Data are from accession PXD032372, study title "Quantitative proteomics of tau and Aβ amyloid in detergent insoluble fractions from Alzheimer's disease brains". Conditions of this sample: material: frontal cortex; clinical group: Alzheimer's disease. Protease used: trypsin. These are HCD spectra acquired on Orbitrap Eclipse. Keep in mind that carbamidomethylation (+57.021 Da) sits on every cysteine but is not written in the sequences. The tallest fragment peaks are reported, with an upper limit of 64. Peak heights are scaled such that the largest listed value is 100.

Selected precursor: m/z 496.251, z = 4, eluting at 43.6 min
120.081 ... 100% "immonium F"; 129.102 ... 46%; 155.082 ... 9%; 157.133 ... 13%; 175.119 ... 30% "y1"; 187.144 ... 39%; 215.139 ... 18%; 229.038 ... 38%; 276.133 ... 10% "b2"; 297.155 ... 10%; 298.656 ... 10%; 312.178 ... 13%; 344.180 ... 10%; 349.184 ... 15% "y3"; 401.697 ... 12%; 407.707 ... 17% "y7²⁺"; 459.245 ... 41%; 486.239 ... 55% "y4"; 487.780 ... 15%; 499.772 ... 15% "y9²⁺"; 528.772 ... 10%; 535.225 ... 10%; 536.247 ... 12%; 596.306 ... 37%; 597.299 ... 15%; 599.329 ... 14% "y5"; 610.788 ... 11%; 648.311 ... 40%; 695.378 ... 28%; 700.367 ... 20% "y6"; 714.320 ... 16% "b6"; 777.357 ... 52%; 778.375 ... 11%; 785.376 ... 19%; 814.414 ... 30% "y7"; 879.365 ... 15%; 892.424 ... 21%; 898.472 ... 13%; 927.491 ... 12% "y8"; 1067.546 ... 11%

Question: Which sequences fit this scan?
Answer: FQTHAEAQAAINTLHSSR
How sure: almost certain

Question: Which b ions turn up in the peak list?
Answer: b2 and b6.

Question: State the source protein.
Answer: CUGBP Elav-like family member 3 (CELF3, Q5SZQ8), residues 142 to 159.

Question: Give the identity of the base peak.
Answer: The ion immonium F accounts for m/z 120.081: the immonium ion of phenylalanine.